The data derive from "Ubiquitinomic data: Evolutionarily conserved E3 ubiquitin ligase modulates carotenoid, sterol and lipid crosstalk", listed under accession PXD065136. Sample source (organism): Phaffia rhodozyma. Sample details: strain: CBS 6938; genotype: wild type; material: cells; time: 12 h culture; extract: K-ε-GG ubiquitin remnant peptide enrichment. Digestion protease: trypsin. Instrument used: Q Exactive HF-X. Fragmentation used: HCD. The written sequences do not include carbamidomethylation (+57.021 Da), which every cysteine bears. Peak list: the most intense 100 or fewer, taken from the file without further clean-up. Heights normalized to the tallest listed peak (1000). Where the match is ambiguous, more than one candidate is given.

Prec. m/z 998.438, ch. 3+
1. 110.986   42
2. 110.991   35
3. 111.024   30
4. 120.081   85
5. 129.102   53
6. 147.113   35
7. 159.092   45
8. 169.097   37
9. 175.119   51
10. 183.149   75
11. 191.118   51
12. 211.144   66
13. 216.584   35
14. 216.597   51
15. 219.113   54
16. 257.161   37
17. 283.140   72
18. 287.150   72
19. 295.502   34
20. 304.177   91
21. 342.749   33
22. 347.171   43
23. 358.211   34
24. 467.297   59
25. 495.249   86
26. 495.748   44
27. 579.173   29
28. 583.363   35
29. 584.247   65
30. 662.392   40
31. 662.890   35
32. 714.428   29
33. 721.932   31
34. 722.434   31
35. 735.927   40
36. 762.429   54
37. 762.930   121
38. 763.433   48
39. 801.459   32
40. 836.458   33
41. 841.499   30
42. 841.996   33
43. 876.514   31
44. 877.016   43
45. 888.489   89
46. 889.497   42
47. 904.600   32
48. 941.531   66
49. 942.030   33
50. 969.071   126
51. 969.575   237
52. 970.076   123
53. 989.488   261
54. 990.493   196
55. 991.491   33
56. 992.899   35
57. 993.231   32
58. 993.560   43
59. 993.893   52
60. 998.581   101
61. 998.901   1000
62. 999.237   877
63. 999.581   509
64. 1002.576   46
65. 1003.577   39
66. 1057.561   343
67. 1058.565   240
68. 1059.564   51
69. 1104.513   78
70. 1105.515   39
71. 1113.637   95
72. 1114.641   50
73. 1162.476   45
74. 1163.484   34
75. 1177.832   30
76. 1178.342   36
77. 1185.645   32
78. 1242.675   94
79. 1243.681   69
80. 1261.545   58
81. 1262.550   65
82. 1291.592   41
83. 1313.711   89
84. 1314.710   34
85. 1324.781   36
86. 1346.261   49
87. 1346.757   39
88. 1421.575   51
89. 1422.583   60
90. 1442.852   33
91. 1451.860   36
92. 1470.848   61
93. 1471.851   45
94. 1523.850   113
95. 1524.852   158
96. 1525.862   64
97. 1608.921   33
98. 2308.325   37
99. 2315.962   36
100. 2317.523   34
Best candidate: AFQFTDEHGEVCPANWDPESNNSTIK
Match confidence: probable, 90%
Not ruled out: none
Modifications: only the fixed ones
Backbone bonds with an ion: 8 of 25
Order not fixed by the main ion series: A1-F2, F4-E10, P13-W16, P18-I25
Interpreted peaks: 147.113: y(1); 989.488: y(9); 495.249: y(9)^2; 1104.513: y(10); 219.113: b(2); 347.171: b(3); 1162.476: b(10); 1261.545: b(11); 1421.575: b(12); 129.102: y(1)-H2O; 191.118: a(2); 120.081: imm(F); 159.092: imm(W); 495.748: y(9)^2 iso1; 990.493: y(9) iso1; 991.491: y(9) iso2; 1105.515: y(10) iso1; 1163.484: b(10) iso1; 1262.550: b(11) iso1; 1422.583: b(12) iso1